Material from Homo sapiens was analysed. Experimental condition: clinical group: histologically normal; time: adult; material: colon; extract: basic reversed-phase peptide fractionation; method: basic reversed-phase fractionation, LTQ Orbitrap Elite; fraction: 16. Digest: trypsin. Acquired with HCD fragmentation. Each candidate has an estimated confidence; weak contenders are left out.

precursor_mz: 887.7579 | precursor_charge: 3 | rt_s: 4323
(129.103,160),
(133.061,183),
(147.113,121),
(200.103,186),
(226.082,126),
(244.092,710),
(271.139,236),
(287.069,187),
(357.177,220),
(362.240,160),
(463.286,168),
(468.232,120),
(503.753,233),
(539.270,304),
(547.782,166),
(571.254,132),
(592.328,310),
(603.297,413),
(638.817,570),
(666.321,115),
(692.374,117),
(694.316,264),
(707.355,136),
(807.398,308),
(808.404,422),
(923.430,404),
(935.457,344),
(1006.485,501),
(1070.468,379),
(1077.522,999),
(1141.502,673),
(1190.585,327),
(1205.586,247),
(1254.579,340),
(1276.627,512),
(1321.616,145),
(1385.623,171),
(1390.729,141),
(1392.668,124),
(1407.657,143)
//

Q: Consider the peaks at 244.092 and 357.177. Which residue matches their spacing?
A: The spacing of 113.085 matches leucine or isoleucine (L/I), whose residue mass is 113.084.

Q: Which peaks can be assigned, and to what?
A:
  147.113 y1
  362.240 y3
  463.286 y4
  592.328 y5
  707.355 y6
  808.404 y7
  923.430 y8
  1070.468 y9
  1141.502 y10
  571.254 y10++
  1254.579 y11
  1385.623 y12
  244.092 b2
  357.177 b3
  694.316 b6
  807.398 b7
  935.457 b8
  468.232 b8++
  1006.485 b9
  503.753 b9++
  1077.522 b10
  539.270 b10++
  1205.586 b11
  603.297 b11++
  1276.627 b12
  638.817 b12++
  1407.657 b13
  129.103 y1-H2O
  1190.585 y11-CH4SO
  1392.668 y13-CH4SO
  226.082 b2-H2O
  666.321 a6
  200.103 int. QA
  271.139 int. QAA

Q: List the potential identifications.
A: DQLEAHIQAAQAMLAM[Oxidation]DTDETSKK 99%

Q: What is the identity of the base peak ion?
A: The identity of the m/z 1077.522 peak is b10: the first 10 residues (DQLEAHIQAA), charge 1+.

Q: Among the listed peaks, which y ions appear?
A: y1, y3, y4, y5, y6, y7, y8, y9, y10, y11 and y12.

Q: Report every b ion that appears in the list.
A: b2, b3, b6, b7, b8, b9, b10, b11, b12 and b13.